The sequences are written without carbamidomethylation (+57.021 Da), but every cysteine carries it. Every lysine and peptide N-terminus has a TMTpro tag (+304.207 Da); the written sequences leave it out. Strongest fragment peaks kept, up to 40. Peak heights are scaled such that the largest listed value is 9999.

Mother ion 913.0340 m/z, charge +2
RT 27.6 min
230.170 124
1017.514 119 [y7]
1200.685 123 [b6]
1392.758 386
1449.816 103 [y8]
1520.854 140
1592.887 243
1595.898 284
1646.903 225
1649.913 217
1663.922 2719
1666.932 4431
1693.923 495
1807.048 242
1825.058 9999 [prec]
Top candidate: AKGPSESSK with a sodium ion in place of a proton (+21.982 Da); the site is not settled
Probability correct: 40%
Also possible: something unlisted - 60%
Measured neutral mass: 1824.053 Da

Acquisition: Sampled organism(s): Rattus norvegicus. Proteins were cut into peptides with trypsin. Instrument = Q Exactive HF.